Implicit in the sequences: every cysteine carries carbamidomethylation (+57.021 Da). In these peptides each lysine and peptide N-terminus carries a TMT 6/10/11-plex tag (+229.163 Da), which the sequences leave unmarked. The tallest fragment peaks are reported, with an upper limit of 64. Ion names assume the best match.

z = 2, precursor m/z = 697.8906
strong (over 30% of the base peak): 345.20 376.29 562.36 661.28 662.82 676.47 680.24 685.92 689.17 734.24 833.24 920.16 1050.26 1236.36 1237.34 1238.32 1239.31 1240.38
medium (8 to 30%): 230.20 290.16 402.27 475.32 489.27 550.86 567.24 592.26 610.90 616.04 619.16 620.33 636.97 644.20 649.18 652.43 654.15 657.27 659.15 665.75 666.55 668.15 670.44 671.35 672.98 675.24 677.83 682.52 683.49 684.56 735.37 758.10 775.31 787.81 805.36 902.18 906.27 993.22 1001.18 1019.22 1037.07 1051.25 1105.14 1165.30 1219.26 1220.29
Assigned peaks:
345.20 b(1)
376.29 y(1)
402.27 b(2)
475.32 y(2)
489.27 b(3)
562.36 y(3)
620.33 b(4)
661.28 y(4)
689.17 p-H2O²⁺
734.24 b(5)
735.37 b(5) 13C
775.31 y(5)
833.24 b(6)
902.18 b(7)-H2O
906.27 y(6)
920.16 b(7)
993.22 y(7)
1019.22 b(8)
1050.26 y(8)
1051.25 y(8) 13C
Suggested sequence: DGSMNVSVK (99%)
Theoretical neutral mass: 1393.7641 Da
Share of listed intensity explained: 43%
Backbone bonds with an ion: 8 of 8
Protein match: Intermembrane lipid transfer protein VPS13C (VPS13C, Q709C8)
Location: 1986-1994
Organism: Homo sapiens
Precursor neutral mass: 1393.767 Da
Order not fixed by the main ion series: none

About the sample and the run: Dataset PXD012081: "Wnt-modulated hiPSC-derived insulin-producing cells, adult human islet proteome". The sample under study is from Homo sapiens. The sample: run type: fraction series; material: hiPSC-derived pancreatic endocrine cells and adult pancreatic islets (mixed in TMT pool); extract: basic pH reversed-phase peptide fraction. The proteins underwent trypsin digestion. These are CID spectra acquired on Orbitrap Fusion. Fragments were measured at unit resolution, so match them within 0.5 m/z.